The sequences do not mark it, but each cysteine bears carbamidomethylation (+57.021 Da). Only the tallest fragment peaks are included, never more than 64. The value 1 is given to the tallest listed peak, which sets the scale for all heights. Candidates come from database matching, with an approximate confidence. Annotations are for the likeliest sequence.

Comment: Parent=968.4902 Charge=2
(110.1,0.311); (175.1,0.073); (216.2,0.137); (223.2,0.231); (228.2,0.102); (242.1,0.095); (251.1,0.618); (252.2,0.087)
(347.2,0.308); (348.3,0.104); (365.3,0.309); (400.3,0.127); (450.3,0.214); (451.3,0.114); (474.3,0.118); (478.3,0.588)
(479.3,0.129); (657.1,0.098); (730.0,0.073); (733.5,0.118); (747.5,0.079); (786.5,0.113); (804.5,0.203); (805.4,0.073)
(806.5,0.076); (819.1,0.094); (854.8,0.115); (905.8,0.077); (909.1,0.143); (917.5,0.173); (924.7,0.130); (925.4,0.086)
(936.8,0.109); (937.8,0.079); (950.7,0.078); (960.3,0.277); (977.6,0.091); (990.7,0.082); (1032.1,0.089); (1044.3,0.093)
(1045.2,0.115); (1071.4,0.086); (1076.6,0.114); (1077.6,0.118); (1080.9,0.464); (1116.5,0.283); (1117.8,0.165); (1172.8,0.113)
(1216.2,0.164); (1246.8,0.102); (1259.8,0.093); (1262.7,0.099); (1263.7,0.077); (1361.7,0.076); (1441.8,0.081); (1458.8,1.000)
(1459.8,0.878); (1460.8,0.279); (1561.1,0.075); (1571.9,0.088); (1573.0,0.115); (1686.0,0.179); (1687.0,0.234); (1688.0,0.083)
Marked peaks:
y1 175.1
y6 747.5
y8 977.6
y9 1076.6
y11 1262.7
y12 1361.7
y13 1458.8
y13++ 730.0
y14 1571.9
y14++ 786.5
y15 1686.0
b2 251.1
b3 365.3
b4 478.3
y13-NH3 1441.8
b3-H2O 347.2
b12-NH3 1259.8
a2 223.2
a4 450.3
b4 13C 479.3
y11 13C 1263.7
y13 13C 1459.8
Putative peptide: HLNIPVADVTESEELNR
Chance of being right: 99%
Mods: none
Molecular formula: C82H134N24O30
Precursor mass error: -2.0 ppm
Intensity explained: 49%
Precursor neutral mass: 1934.966 Da
Order not shown by the fragments: H1-L2, A7-D8, T10-E11, S12-N16

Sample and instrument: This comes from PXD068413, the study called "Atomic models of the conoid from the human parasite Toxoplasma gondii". Taxon: Toxoplasma gondii. Digestion enzyme: trypsin. Instrument of acquisition: Orbitrap Eclipse. Fragment masses are of low resolution, good to about 0.5 m/z.